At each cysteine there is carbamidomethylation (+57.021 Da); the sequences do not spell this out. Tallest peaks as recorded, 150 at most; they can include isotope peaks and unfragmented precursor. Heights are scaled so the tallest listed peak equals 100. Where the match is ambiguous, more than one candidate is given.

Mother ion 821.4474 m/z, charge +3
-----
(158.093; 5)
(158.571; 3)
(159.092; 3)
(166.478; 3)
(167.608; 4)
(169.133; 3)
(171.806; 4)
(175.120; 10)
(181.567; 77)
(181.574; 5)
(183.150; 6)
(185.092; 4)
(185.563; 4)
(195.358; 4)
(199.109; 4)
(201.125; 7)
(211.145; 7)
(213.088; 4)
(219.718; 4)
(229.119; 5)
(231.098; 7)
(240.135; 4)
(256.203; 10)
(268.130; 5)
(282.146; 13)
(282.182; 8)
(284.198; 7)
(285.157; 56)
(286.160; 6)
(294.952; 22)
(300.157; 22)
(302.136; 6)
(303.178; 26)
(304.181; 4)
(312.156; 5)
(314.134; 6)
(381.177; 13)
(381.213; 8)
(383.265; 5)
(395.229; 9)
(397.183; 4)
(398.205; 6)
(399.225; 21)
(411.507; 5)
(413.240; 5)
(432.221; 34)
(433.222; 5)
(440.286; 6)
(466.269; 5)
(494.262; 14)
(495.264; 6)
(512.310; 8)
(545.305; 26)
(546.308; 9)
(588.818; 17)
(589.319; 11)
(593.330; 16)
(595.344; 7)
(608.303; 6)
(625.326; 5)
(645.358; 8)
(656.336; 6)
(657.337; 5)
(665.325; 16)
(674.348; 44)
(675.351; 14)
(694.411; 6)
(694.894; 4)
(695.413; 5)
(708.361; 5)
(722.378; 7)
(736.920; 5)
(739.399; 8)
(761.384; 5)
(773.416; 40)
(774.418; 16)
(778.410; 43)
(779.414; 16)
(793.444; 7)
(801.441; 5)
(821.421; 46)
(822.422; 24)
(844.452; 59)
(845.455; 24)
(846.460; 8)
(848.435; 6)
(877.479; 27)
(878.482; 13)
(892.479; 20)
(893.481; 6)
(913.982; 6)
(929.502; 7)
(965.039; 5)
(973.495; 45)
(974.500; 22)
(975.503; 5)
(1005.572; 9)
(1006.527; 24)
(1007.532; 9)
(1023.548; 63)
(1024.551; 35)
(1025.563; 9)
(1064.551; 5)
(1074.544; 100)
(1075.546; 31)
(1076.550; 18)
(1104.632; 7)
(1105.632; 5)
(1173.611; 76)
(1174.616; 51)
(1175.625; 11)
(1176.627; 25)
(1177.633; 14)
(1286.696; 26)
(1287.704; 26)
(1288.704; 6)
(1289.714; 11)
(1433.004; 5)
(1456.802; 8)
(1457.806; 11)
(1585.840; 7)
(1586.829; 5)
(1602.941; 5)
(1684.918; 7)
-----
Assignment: NK[Acetyl]PDPAIVEK[Acetyl]IVTEAVEIEQR [75%]
Precursor neutral mass: 2461.320 Da
Identified fragments:
- y1, 175.120
- y2, 303.178
- y3, 432.221
- y4, 545.305
- y5, 674.348
- y6, 773.416
- y7, 844.452
- y8, 973.495
- y9, 1074.544
- y10, 1173.611
- y11, 1286.696
- y12, 1456.802
- y13, 1585.840
- y14, 1684.918
- b2, 285.157
- b6, 665.325
- b7, 778.410
- b8, 877.479
- b9, 1006.527
- b10, 1176.627
- b10++, 588.818
- b11, 1289.714
- b11++, 645.358
- b12++, 694.894
- y1-NH3, 158.093
- y5-H2O, 656.336
- b2-NH3, 268.130
- b7-NH3, 761.384
- int. PD-CO, 185.092
- int. VT, 201.125
- int. PD, 213.088
- int. VE, 229.119
- int. TE, 231.098
- int. K[Acetyl]I-CO, 256.203
- int. EK[Acetyl]-H2O, 282.146
- int. PAI, 282.182
- int. K[Acetyl]I, 284.198
- int. EK[Acetyl], 300.157
- int. TEA, 302.136
- int. PDPA, 381.177
- int. VEK[Acetyl]-H2O, 381.213
- int. K[Acetyl]IV, 383.265
- int. EK[Acetyl]I-H2O, 395.229
- int. VEK[Acetyl], 399.225
- int. EK[Acetyl]I, 413.240
- int. PDPAI, 494.262
- int. IVEK[Acetyl], 512.310
- int. PDPAIV, 593.330
- b2 iso1, 286.160
- y2 iso1, 304.181
- y3 iso1, 433.222
- int. PDPAI iso1, 495.264
- y4 iso1, 546.308
- b10++ iso1, 589.319
- y5 iso1, 675.351
- y6 iso1, 774.418
- b7 iso1, 779.414
- y7 iso1, 845.455
- y7 iso2, 846.460
- b8 iso1, 878.482
- y8 iso1, 974.500
- y8 iso2, 975.503
- b9 iso1, 1007.532
- y9 iso1, 1075.546
- y9 iso2, 1076.550
- y10 iso1, 1174.616
- y10 iso2, 1175.625
- b10 iso1, 1177.633
- y11 iso1, 1287.704
- y11 iso2, 1288.704
- y12 iso1, 1457.806

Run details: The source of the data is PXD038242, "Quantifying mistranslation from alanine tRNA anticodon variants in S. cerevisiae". Organism of origin: Saccharomyces cerevisiae. Experimental condition: material: cells; medium: medium lacking leucine and uracil. For digestion, trypsin was used. Spectra were acquired by HCD fragmentation; the instrument was Orbitrap Eclipse.